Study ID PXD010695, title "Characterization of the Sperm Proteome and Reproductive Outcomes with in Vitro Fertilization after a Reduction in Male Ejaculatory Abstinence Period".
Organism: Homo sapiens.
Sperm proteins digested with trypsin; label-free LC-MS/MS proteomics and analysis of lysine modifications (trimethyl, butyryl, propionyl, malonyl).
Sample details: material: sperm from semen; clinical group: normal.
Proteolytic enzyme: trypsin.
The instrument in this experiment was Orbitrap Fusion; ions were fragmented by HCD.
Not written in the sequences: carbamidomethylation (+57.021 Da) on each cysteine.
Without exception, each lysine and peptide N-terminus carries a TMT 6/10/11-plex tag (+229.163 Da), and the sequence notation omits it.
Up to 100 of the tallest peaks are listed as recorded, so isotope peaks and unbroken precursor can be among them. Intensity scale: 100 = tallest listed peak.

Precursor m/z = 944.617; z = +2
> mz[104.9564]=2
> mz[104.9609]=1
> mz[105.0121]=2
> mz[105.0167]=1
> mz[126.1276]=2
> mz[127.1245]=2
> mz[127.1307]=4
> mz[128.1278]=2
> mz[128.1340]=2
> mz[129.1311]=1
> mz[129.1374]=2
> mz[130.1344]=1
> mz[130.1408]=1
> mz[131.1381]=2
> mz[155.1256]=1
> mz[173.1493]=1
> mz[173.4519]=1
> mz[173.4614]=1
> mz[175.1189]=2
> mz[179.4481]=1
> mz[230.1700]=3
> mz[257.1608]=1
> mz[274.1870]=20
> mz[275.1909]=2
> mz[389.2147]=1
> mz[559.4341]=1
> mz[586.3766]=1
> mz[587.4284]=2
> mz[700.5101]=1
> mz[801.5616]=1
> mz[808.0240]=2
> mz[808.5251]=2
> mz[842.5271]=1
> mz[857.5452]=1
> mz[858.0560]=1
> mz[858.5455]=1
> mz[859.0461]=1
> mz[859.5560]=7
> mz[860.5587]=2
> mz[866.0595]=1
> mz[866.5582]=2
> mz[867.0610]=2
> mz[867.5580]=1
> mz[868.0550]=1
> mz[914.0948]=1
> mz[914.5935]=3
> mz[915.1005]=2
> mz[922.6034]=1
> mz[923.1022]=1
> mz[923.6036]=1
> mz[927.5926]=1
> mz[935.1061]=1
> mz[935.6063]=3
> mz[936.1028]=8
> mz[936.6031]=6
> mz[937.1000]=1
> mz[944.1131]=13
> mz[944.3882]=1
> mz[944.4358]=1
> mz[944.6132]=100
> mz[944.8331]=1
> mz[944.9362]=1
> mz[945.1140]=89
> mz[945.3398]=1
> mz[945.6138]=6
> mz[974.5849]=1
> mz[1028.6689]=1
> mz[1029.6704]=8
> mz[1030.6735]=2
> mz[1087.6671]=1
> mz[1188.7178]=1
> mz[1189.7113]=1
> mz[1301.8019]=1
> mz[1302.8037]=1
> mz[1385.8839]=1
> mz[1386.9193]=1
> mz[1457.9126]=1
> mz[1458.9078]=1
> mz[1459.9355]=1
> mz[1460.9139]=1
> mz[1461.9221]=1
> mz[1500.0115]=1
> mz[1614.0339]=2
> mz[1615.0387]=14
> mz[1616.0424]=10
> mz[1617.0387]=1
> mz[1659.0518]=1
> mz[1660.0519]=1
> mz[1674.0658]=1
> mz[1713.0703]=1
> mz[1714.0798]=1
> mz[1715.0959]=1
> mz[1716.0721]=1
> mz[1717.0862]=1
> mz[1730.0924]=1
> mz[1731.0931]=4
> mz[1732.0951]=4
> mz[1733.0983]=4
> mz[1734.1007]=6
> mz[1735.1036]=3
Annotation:
- 175.12: y(1)
- 274.19: y(2)
- 389.21: y(3)
- 859.56: y(5)
- 974.58: y(6)
- 1087.67: y(7)
- 1188.72: y(8)
- 1301.80: y(9)
- 587.43: b(1)
- 700.51: b(2)
- 801.56: b(3)
- 1029.67: b(5)
- 1386.92: b(6)
- 1500.01: b(7)
- 1615.04: b(8)
- 808.02: b(8)^2
- 257.16: y(2)-17
- 842.53: y(5)-17
- 559.43: a(1)
- 935.61: parent-18^2
- 936.10: parent-17^2
- 944.61: parent^2
- 586.38: int LDK
- 230.17: intact tag
- 126.13: reporter ion
- 127.12: reporter ion
- 127.13: reporter ion
- 128.13: reporter ion
- 128.13: reporter ion
- 129.13: reporter ion
- 129.14: reporter ion
- 130.13: reporter ion
- 130.14: reporter ion
- 131.14: reporter ion
- 275.19: y(2) isotope
- 808.53: b(8)^2 isotope
- 860.56: y(5) isotope
- 936.60: parent-17^2 isotope
- 937.10: parent-17^2 2nd isotope
- 945.11: parent^2 isotope
- 945.61: parent^2 2nd isotope
- 1030.67: b(5) isotope
- 1189.71: y(8) isotope
- 1302.80: y(9) isotope
- 1616.04: b(8) isotope
- 1617.04: b(8) 2nd isotope
Interpretation: KLTLDKLDVR [secure]
Explained intensity: 80%; Cleavages seen: 9 of 9; Taxon: Homo sapiens; Precursor neutral mass: 1887.219 Da; Stretches of unproven order: none